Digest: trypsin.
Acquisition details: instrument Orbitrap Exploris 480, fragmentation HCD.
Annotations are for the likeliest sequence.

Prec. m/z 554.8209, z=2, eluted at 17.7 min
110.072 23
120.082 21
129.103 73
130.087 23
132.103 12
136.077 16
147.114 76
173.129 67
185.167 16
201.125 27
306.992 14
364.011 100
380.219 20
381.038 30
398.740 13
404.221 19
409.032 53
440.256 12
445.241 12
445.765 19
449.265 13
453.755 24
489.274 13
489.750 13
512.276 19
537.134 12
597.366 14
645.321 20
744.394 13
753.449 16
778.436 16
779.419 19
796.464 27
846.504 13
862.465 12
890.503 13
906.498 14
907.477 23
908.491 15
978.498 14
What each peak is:
132.103: y1
597.366: y6
753.449: y7
445.765: y8++
512.276: b4
404.221: b7++
906.498: b8
453.755: b8++
489.274: b9++
445.241: b8-NH3++
110.072: imm H
120.082: imm F
Top candidate: FAHRPPTVAL
Reliability: 0.99
Could also be: none in contention
Modified residues: none
Chemical formula: C52H81N15O12
Monoisotopic mass: 1107.6189 Da
Error: +7.5 ppm
Matched intensity: 21%
Bonds covered: 6 of 9
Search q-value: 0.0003
Source protein: Fis family transcriptional regulator (C3Y92_08745, A0A4P6HQ31)
Measured neutral mass: 1107.627 Da
Peptide ends: one end was not made by the enzyme
Stretches of unproven order: F1-A2, P5-T7